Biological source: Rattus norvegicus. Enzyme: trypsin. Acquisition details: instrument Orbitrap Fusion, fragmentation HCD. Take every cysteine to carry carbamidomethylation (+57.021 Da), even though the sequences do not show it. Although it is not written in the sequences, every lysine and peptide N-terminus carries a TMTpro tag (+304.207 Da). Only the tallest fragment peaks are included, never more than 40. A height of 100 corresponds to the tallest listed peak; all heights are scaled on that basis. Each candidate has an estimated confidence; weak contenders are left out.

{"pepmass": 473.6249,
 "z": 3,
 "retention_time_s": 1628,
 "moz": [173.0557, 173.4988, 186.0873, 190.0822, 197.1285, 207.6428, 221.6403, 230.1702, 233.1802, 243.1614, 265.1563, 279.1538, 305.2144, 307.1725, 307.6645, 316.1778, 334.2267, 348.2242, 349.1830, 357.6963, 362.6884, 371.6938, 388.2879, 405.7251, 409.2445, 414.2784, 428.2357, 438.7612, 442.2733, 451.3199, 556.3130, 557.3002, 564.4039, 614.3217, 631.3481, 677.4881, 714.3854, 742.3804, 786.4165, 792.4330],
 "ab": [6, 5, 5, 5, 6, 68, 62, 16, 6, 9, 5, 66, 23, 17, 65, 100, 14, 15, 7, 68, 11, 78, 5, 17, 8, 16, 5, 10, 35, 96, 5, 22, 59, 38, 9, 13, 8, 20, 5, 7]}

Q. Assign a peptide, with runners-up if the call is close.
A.
1) HDGQLLK: very strong, 99%

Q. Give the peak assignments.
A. 173.0557 [int. DG]; 186.0873 [int. GQ]; 221.6403 [b(1) 2+]; 279.1538 [b(2) 2+]; 305.2144 [tag ion]; 307.6645 [b(3) 2+]; 362.6884 [b(4)-H2O 2+]; 371.6938 [b(4) 2+]; 414.2784 [a(1)]; 428.2357 [b(5) 2+]; 442.2733 [b(1)]; 451.3199 [y(1)]; 557.3002 [b(2)]; 564.4039 [y(2)]; 614.3217 [b(3)]; 677.4881 [y(3)]; 714.3854 [a(4)]; 742.3804 [b(4)]